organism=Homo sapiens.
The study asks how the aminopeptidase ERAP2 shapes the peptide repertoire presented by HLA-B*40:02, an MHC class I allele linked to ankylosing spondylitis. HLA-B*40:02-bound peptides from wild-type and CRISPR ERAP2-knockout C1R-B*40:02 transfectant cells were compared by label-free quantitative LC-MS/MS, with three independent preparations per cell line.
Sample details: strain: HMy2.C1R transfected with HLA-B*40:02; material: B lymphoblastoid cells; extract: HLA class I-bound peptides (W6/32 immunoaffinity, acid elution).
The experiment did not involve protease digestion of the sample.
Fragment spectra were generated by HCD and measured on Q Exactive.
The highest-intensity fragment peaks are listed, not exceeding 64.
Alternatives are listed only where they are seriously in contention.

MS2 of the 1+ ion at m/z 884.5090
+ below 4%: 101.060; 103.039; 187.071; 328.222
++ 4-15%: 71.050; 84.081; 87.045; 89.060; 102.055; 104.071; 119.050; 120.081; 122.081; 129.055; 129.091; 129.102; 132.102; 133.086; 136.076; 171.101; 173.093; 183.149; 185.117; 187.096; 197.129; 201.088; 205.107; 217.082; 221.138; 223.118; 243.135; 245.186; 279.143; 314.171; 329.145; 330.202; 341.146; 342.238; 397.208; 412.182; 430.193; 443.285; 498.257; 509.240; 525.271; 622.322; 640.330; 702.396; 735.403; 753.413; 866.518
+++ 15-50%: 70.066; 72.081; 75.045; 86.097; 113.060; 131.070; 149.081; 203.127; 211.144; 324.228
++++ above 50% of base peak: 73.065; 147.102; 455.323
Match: AEQTLPIL
Est. probability: 0.80
Next best: AEQTPILL 0.15
Another sequence also explains some of the peaks.
Observed mass: 883.502 Da
Fragment annotation under the best match: 70.066 imm P, 86.097 imm L/I, 102.055 imm E, 132.102 y_1, 173.093 a_2, 201.088 b_2, 245.186 y_2, 324.228 y_3-H2O, 329.145 b_3, 342.238 y_3, 412.182 b_4-H2O, 430.193 b_4, 455.323 y_4, 525.271 b_5-H2O, 622.322 b_6-H2O, 640.330 b_6, 735.403 b_7-H2O, 753.413 b_7